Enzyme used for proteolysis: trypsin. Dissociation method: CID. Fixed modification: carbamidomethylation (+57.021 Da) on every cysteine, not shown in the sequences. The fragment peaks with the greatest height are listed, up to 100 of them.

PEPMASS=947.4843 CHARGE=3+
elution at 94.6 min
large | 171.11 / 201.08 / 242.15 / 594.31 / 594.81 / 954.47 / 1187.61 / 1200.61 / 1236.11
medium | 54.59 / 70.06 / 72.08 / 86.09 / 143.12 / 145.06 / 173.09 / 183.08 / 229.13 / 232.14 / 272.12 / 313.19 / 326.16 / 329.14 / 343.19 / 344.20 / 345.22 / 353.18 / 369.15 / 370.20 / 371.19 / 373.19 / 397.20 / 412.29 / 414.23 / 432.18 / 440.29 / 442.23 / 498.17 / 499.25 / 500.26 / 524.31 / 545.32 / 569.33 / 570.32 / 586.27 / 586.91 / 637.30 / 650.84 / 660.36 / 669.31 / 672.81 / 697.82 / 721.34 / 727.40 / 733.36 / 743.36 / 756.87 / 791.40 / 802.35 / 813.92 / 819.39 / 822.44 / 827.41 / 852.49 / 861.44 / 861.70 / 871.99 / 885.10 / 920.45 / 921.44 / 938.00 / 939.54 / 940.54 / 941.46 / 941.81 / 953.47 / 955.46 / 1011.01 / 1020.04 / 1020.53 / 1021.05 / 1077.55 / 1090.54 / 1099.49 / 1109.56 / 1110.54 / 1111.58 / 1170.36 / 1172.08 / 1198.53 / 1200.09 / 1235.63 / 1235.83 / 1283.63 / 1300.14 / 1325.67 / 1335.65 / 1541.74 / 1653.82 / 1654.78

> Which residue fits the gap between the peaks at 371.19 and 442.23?
The interval measures 71.04 and matches alanine (A), residue mass 71.04.

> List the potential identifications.
#1 GIAEAGSTDPAEVKDVLPGLEMDTVLGR: 99%

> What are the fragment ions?
70.06 is imm. P; 72.08 is imm. V; 86.09 is imm. L/I; 143.12 is a2; 145.06 is int(GS); 171.11 is b2; 201.08 is int(AE); 232.14 is y2; 242.15 is b3; 272.12 is int(AEA); 329.14 is int(AEAG); 345.22 is y3; 353.18 is b4-H2O; 371.19 is b4; 414.23 is a5; 442.23 is b5; 499.25 is b6; 586.27 is b7; 594.31 is y11++; 594.81 is y11++ iso1; 650.84 is y12++; 660.36 is y6; 669.31 is b8-H2O; 721.34 is b15++; 791.40 is y7; 802.35 is b9; 827.41 is b17++; 920.45 is y8; 941.46 is precursor-H2O+++; 941.81 is precursor-NH3+++; 1011.01 is y19-H2O++; 1020.04 is y19++; 1077.55 is y20++; 1090.54 is y10; 1099.49 is b12; 1187.61 is y11; 1198.53 is b13; 1200.09 is y23++; 1200.61 is y23++ iso1; 1235.63 is y24++; 1283.63 is y12-NH3; 1300.14 is y25++; 1335.65 is y26++; 1653.82 is b17

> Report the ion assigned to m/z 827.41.
The peak at m/z 827.41 is assigned to b17++, which represents the first 17 residues (GIAEAGSTDPAEVKDVL), charge 2+.

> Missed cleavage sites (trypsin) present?
1: after K14.

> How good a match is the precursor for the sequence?
Expected m/z 947.4831; deviation +1.3 ppm.

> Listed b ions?
b2, b3, b4, b5, b6, b7, b9, b12, b13, b15 and b17.